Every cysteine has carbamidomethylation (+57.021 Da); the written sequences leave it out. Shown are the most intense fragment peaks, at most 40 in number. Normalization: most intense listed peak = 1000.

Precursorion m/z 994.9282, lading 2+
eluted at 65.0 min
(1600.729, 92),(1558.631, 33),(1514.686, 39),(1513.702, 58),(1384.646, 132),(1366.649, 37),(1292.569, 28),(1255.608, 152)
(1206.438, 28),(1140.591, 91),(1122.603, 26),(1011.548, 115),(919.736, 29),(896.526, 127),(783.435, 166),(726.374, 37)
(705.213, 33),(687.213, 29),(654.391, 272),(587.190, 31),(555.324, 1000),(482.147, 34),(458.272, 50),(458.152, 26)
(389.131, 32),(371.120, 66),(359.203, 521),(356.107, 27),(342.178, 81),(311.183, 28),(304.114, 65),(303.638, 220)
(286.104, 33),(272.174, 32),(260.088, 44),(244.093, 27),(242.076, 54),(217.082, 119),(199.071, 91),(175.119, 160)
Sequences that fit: {"GDSESEEDEDLEVPVPSR": "99%"}
Formula: C80H125N21O38; Calculated monoisotopic mass: 1987.8494 Da; Matched intensity: 85%; Cleavages seen: 14 of 17; Observed mass: 1987.842 Da; Order taken from the database: G1-S3, P16-S17
Peaks accounted for: y1 175.119, y3 359.203, y4 458.272, y5 555.324, y6 654.391, y7 783.435, y8 896.526, y9 1011.548, y10 1140.591, y11 1255.608, y12 1384.646, y13 1513.702, y14 1600.729, b3 260.088, b4 389.131, b11 1206.438, y3-NH3 342.178, y12-H2O 1366.649, b3-H2O 242.076, b4-H2O 371.120, b5-H2O 458.152, b6-H2O 587.190, int(SE-H2O) 199.071, int(SE) 217.082, int(SES-H2O) 286.104, int(SES) 304.114

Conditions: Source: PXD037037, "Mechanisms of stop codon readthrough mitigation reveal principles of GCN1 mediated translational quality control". The study covers Caenorhabditis elegans and Homo sapiens. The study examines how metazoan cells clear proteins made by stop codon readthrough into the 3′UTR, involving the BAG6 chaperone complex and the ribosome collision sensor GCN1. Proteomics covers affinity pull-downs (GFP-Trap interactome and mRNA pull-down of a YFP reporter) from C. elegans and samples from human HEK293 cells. enzyme=trypsin. Precursors were fragmented using HCD; instrument: Q Exactive HF.